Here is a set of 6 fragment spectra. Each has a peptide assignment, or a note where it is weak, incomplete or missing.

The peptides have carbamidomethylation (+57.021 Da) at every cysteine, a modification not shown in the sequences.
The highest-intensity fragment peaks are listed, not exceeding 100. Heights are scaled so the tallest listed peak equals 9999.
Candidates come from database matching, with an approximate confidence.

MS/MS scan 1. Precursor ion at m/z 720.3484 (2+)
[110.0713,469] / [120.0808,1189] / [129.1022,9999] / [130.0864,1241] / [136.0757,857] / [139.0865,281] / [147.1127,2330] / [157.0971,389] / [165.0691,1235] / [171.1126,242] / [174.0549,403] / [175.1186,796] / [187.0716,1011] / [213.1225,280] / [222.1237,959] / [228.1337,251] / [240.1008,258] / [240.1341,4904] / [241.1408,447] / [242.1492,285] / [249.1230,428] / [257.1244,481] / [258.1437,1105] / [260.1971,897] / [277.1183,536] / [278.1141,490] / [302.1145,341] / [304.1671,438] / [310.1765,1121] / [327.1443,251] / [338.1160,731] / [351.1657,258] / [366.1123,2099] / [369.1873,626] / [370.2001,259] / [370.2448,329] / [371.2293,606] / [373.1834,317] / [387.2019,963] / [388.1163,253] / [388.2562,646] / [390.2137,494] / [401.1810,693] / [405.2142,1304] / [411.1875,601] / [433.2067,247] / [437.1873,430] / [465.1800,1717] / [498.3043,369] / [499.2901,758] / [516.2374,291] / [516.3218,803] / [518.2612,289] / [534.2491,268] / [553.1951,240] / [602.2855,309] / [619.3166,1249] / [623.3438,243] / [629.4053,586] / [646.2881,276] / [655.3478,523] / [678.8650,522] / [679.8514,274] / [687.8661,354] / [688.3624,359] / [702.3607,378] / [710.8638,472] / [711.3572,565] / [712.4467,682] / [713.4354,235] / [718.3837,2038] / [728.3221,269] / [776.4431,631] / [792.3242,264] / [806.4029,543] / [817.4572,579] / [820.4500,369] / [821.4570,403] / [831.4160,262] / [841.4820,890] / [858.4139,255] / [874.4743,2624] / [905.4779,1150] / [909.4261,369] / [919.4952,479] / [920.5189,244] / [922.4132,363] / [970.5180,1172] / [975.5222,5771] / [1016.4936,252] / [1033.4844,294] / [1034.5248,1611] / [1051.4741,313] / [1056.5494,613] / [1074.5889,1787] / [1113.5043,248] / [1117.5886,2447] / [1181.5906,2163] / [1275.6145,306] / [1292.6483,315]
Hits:
- M[+15.9949]W[+31.9898]VTGVVTQGASR (90%)
Mods: oxidation on M1 and dioxidation on W2
Mass error: -3.6 ppm
Matched intensity: 34%
Backbone bonds with an ion: 9 of 12
Protein's organism: Homo sapiens
Residues the ladder does not order: T8-Q9, G10-S12
Peak identities: 175.12 = y1 | 240.13 = int(VTG-H2O) | 257.12 = int(QGA) | 258.14 = int(VTG) | 302.11 = b2-CH4SO | 338.12 = a2 | 366.11 = b2 | 373.18 = y4-NH3 | 390.21 = y4 | 401.18 = b3-CH4SO | 437.19 = a3 | 465.18 = b3 | 602.29 = y6-NH3 | 619.32 = y6 | 718.38 = y7 | 817.46 = y8 | 874.47 = y9 | 975.52 = y10 | 1074.59 = y11 | 1292.65 = y12

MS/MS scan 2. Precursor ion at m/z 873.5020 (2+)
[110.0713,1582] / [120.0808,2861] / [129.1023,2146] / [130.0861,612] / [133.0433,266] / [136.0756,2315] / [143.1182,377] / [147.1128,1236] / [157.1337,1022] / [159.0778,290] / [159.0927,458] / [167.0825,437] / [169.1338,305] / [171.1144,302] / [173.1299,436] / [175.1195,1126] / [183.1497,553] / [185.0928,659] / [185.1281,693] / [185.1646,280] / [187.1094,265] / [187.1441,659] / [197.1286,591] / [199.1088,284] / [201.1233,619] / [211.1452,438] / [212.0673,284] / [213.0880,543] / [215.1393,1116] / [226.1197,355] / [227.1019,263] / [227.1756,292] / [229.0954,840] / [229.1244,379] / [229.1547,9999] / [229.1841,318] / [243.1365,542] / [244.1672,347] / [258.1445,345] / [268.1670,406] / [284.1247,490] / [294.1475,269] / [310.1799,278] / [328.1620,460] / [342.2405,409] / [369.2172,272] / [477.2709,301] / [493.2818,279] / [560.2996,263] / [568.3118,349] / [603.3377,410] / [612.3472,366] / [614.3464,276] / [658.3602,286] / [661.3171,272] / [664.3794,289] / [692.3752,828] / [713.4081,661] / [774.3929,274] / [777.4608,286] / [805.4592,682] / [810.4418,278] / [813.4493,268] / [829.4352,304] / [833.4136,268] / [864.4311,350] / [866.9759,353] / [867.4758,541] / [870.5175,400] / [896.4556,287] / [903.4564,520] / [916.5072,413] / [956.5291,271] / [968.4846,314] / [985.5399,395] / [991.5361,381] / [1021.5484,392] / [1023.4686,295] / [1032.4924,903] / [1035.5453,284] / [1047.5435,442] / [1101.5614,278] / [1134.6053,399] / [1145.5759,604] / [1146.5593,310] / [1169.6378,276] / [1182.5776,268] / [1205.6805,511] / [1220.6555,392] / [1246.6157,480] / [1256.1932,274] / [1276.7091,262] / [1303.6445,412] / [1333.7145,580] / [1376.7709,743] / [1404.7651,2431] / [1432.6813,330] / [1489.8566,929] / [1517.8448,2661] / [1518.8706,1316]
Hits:
- ITYVVHPGPGLAAGALPL (99%)
Mods: none
Mass error: +1.1 ppm
Matched intensity: 43%
Backbone bonds with an ion: 11 of 17
Protein's organism: Homo sapiens
Residues the ladder does not order: I1-T2, Y3-V4, V5-H6, P9-G10, L11-A12, P17-L18
Peak identities: 110.07 = immonium H | 136.08 = immonium Y | 187.14 = a2 | 197.13 = b2-H2O | 211.15 = y2-H2O | 215.14 = b2 | 229.15 = y2 | 268.17 = int(PGL) | 342.24 = y3 | 477.27 = b4 | 603.34 = b12++ | 658.36 = b14-H2O++ | 713.41 = b6 | 810.44 = b7 | 867.48 = b8 | 1021.55 = b10 | 1205.68 = b12 | 1276.71 = b13 | 1333.71 = b14 | 1376.77 = a15 | 1404.77 = b15 | 1489.86 = a16 | 1517.84 = b16

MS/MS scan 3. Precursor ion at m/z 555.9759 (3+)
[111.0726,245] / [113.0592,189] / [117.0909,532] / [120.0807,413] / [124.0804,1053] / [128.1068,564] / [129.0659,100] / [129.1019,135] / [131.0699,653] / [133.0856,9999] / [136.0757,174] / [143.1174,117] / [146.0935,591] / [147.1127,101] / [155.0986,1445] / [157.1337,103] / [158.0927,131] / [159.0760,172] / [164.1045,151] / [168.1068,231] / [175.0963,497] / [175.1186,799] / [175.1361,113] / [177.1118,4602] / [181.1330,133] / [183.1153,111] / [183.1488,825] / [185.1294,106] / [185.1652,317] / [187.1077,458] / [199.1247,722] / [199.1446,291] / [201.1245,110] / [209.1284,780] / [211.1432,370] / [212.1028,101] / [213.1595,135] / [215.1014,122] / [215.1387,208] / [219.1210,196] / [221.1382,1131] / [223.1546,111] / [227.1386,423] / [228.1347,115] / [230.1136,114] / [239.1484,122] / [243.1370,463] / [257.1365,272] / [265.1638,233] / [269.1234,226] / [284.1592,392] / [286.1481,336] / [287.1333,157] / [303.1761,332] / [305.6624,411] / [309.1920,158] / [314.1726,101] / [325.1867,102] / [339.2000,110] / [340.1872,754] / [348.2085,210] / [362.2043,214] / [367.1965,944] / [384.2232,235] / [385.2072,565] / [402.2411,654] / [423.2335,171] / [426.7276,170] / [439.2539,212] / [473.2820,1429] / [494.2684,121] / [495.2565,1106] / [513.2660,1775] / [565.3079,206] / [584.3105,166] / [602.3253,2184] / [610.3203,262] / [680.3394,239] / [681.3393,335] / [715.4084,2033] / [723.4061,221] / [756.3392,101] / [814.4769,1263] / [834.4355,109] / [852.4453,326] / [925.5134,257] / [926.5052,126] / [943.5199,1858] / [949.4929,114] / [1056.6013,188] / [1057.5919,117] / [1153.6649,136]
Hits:
- [+42.0106]-LAGTQPLEVLEAVQR (80%)
Peak identities: 128.11 = a1 | 158.09 = y1-NH3 | 175.12 = y1 | 199.14 = a2 | 209.13 = b2-H2O | 212.10 = int(AGT-H2O) | 227.14 = b2 | 230.11 = int(AGT) | 269.12 = int(GTQ-H2O) | 284.16 = b3 | 286.15 = y2-NH3 | 287.13 = int(GTQ) | 303.18 = y2 | 314.17 = int(LEA) | 339.20 = int(QPL) | 340.19 = int(PLE) | 367.20 = b4-H2O | 385.21 = b4 | 402.24 = y3 | 439.25 = int(PLEV) | 473.28 = y4 | 495.26 = b5-H2O | 513.27 = b5 | 584.31 = y5-H2O | 602.33 = y5 | 610.32 = b6 | 715.41 = y6 | 723.41 = b7 | 814.48 = y7 | 834.44 = b8-H2O | 852.45 = b8 | 925.51 = y8-H2O | 943.52 = y8 | 1056.60 = y9 | 1153.66 = y10

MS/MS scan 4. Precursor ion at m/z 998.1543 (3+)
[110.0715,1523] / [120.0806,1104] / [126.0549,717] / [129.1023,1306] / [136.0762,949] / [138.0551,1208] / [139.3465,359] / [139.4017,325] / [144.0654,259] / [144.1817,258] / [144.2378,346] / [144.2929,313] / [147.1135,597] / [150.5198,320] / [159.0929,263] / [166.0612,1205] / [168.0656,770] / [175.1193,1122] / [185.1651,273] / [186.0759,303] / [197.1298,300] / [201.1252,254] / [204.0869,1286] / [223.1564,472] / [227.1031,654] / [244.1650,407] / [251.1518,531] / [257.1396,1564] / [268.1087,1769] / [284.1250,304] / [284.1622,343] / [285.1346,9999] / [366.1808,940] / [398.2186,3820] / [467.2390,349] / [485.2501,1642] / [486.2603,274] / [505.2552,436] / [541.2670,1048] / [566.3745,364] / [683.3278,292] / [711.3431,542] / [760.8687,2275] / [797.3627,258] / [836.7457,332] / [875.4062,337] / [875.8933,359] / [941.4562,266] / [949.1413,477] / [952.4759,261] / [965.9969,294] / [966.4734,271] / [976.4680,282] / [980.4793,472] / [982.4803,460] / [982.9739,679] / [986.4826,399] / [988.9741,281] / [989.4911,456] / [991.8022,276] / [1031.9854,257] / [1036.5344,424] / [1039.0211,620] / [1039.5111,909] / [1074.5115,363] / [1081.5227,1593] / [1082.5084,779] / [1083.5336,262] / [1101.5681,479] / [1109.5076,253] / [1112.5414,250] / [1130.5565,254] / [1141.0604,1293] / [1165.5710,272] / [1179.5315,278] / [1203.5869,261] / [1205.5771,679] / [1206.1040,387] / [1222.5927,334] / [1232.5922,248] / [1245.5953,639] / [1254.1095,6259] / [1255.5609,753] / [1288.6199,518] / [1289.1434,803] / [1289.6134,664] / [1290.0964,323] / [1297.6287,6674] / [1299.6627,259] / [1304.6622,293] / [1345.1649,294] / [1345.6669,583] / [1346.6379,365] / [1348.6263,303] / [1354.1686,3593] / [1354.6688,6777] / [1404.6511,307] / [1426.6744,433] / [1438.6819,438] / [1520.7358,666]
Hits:
- FHISPEGFLTINDVGPADAGRYECVAR selected as M+1 (99%)
Mods: only the fixed ones
Matched intensity: 68%
Backbone bonds with an ion: 14 of 26
Protein's organism: Homo sapiens
Residues the ladder does not order: F1-H2, T10-I11, N12-D13, V14-D18, A19-R21, Y22-E23, C24-A26
Peak identities: 110.07 = immonium H | 120.08 = immonium F | 136.08 = immonium Y | 175.12 = y1 | 201.13 = int(IS) | 223.16 = int(HI-CO) | 227.10 = int(PE) | 251.15 = int(HI) | 257.14 = a2 | 284.13 = int(PEG) | 285.13 = b2 | 398.22 = b3 | 467.24 = b4-H2O | 485.25 = b4 | 505.26 = y4 | 541.27 = y9++ | 711.34 = b6 | 760.87 = y14++ | 797.36 = y6 | 875.41 = y16++ | 982.48 = y18++ | 982.97 = b19-NH3++ | 991.80 = parent-H2O+++ | 1039.02 = y19++ | 1081.52 = y9 | 1112.54 = y20++ | 1141.06 = y21++ | 1179.53 = y10-NH3 | 1205.58 = y22++ | 1245.60 = y23-NH3++ | 1254.11 = y23++ | 1288.62 = y24-H2O++ | 1297.63 = y24++ | 1345.16 = y25-H2O++ | 1345.67 = y25-NH3++ | 1346.64 = y12-H2O | 1354.17 = y25++ | 1354.67 = y25++ isotope | 1404.65 = y13-NH3 | 1520.74 = y14

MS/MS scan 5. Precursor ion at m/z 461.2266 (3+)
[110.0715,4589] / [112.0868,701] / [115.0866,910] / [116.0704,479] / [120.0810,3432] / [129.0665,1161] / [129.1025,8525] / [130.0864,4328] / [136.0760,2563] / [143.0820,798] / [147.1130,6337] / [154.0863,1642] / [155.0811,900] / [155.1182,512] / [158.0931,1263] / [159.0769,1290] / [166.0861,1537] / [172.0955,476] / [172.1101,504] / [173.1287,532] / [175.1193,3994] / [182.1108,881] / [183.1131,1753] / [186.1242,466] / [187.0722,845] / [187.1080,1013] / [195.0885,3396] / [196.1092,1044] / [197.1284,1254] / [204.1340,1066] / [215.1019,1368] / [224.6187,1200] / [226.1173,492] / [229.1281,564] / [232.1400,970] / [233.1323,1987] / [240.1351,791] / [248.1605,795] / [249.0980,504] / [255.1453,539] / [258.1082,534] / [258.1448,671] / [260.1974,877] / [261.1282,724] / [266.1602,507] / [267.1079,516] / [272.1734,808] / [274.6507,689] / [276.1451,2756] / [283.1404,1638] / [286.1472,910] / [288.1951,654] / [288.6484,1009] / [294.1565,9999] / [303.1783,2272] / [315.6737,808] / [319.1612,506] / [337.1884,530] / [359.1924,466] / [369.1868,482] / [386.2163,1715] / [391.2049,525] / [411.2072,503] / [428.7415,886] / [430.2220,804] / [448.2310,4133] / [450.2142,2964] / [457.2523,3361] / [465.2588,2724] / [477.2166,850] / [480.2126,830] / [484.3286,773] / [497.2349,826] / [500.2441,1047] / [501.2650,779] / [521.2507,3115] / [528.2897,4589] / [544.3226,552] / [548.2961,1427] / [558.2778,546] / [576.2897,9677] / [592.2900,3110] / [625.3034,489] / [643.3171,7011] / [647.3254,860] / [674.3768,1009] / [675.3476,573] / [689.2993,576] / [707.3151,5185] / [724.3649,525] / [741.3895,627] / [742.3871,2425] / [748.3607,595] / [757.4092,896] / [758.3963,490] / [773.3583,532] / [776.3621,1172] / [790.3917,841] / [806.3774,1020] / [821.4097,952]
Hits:
- HGVPGQVDAAM[+15.9949]AGR (99%)
Mods: oxidation on M11
Mass error: +0.8 ppm
Matched intensity: 61%
Backbone bonds with an ion: 12 of 13
Protein's organism: Homo sapiens
Residues the ladder does not order: H1-G2
Peak identities: 110.07 = immonium H | 112.09 = immonium R-NH3 | 115.09 = int(AA-CO) | 129.07 = int(AG) | 143.08 = int(AA) | 155.08 = int(PG) | 158.09 = y1-NH3 | 159.08 = int(DA-CO) | 175.12 = y1 | 187.07 = int(DA) | 187.11 = int(VD-CO) | 195.09 = b2 | 196.11 = b4++ | 197.13 = int(VP) | 215.10 = int(VD) | 224.62 = b5++ | 229.13 = y5-CH4SO++ | 232.14 = y2 | 258.11 = int(DAA) | 261.13 = y5++ | 266.16 = a3 | 276.15 = b3-H2O | 283.14 = int(PGQ) | 286.15 = y3-NH3 | 288.65 = b6++ | 294.16 = b3 | 303.18 = y3 | 386.22 = y4-CH4SO | 391.20 = b4 | 430.22 = b5-H2O | 448.23 = b5 | 450.21 = y4 | 457.25 = y5-CH4SO | 497.23 = int(PGQVD) | 521.25 = y5 | 528.29 = y6-CH4SO | 548.30 = a6 | 558.28 = b6-H2O | 576.29 = b6 | 592.29 = y6 | 643.32 = y7-CH4SO | 689.30 = y7-H2O | 707.32 = y7 | 742.39 = y8-CH4SO | 773.36 = b8-NH3 | 790.39 = b8 | 806.38 = y8

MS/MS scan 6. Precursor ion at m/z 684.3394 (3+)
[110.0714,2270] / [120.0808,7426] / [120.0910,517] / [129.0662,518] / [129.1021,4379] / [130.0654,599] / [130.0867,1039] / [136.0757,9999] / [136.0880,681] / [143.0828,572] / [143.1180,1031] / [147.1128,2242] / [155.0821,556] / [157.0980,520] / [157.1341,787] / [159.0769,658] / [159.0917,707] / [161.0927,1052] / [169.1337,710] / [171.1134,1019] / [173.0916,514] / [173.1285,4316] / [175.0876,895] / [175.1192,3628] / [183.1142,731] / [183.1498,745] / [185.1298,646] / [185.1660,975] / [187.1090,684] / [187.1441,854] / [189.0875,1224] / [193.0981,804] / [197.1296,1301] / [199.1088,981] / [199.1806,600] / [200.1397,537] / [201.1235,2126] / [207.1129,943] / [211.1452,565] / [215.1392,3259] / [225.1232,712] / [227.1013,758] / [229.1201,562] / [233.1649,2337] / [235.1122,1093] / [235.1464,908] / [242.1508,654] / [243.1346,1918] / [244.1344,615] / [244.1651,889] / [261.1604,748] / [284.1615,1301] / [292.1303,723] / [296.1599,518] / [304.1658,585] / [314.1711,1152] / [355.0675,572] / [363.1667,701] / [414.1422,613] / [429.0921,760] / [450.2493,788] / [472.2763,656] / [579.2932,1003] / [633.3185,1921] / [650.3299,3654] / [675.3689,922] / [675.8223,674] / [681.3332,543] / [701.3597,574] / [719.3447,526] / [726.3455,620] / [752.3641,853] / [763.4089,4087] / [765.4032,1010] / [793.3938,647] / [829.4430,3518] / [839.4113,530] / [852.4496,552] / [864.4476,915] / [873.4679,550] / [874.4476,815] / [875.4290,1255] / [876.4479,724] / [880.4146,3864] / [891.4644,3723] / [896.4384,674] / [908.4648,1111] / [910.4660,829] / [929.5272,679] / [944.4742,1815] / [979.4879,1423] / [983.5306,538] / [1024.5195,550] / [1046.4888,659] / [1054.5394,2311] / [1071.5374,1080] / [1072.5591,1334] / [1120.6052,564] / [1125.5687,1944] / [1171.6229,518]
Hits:
- TSIFW[+15.9949]NDVKDPVSIEER (70%)
Peak identities: 120.08 = immonium F | 159.09 = immonium W | 161.09 = a2 | 175.12 = y1 | 189.09 = b2 | 284.16 = b3-H2O | 304.17 = y2 | 633.32 = y5 | 793.39 = y13-NH3++ | 829.44 = y7 | 874.45 = b15++ | 875.43 = y14++ | 944.47 = y8 | 1054.54 = y9-H2O | 1072.56 = y9 | 1171.62 = y10

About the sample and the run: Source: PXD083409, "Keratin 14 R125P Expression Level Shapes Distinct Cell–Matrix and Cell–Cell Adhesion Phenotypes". The sample was prepared from Homo sapiens. The study asks how the expression level of the dominant keratin 14 R125P mutation, which causes epidermolysis bullosa simplex, reshapes the adhesome and matrisome. Integrin adhesion complexes were isolated from isogenic human keratinocyte lines expressing defined ratios of wild-type and mutant K14 and quantified by label-free spectral-count proteomics. Conditions of this sample: material: integrin adhesion complexes from keratinocytes; time: 72 h culture; extract: DTBP-crosslinked integrin adhesion complex isolation, in-gel trypsin digestion. Protease used: trypsin. The mass spectrometer was Q Exactive HF.